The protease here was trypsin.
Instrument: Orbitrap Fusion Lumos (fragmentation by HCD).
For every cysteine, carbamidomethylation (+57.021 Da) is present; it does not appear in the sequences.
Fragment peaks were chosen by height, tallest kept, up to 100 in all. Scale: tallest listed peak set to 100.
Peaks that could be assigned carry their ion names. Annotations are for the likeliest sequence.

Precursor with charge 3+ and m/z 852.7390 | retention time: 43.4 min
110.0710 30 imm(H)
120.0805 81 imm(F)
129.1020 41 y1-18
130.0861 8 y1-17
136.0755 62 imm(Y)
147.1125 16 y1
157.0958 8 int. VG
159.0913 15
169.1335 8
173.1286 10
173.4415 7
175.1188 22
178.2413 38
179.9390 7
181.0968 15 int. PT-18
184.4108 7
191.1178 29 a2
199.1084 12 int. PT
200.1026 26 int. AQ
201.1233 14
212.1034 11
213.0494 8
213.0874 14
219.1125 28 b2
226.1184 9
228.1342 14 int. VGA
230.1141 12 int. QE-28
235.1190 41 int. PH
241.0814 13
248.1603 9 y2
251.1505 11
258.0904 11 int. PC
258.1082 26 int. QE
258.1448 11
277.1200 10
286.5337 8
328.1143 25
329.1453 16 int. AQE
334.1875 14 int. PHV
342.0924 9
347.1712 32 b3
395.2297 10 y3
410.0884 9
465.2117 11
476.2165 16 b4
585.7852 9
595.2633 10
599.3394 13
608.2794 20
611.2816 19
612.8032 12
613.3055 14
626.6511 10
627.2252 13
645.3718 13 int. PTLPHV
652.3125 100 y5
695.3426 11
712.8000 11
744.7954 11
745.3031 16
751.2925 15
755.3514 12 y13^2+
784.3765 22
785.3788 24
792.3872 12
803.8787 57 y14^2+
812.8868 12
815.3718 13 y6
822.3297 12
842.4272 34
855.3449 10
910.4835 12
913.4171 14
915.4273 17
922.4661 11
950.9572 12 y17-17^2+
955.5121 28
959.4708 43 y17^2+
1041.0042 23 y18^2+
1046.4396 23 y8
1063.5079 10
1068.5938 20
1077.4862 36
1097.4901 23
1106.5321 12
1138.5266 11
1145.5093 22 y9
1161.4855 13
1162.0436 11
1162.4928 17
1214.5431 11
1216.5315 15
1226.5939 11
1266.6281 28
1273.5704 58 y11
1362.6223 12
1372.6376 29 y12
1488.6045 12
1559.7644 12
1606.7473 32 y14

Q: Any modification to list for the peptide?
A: The answer is no.

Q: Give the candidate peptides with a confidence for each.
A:
#1 FAQEYPTLPHVGAVCAYPCFTK (firm)